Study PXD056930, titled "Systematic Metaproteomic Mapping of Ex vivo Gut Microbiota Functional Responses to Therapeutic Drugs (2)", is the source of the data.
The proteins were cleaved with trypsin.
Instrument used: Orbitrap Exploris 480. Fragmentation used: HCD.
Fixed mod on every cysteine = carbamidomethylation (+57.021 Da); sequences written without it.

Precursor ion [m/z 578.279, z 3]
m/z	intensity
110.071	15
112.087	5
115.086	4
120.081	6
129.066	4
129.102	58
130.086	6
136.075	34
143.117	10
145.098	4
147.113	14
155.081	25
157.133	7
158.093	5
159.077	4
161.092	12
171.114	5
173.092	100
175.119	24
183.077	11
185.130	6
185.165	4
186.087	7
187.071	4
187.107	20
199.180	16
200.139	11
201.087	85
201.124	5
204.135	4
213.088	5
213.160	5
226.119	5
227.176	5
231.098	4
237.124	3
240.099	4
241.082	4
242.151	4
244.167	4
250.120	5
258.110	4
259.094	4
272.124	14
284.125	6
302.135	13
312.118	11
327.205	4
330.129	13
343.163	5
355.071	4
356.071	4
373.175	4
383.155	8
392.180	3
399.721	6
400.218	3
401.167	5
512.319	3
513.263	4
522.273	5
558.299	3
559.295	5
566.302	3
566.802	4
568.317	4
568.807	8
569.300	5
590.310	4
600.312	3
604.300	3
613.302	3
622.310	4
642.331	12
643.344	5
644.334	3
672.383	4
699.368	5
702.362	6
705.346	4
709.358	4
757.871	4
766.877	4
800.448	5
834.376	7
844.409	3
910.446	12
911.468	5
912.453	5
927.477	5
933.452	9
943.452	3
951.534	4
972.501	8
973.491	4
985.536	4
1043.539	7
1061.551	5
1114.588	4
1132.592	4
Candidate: AEEAEAAKVEDKTAEAA, probability 99%
Theoretical neutral mass: 1731.8163 Da; Matched intensity: 40%; Bond coverage: 10 of 16; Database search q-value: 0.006; Order not fixed by the main ion series: A1-E2, E5-A6, K12-E15
Peak identities: y2 161.092, y6 590.310, y7 705.346, y8 834.376, y9 933.452, y10 1061.551, y11 1132.592, y11++ 566.802, y14++ 702.362, y15++ 766.877, b2 201.087, b3 330.129, b4 401.167, y3-H2O 272.124, y4-H2O 343.163, y10-H2O 1043.539, y10-H2O++ 522.273, y11-H2O 1114.588, y15-H2O++ 757.871, b2-H2O 183.077, b3-H2O 312.118, b4-H2O 383.155, b8-NH3++ 392.180, a2 173.092, a3 302.135, a4 373.175, int. EAAK 400.218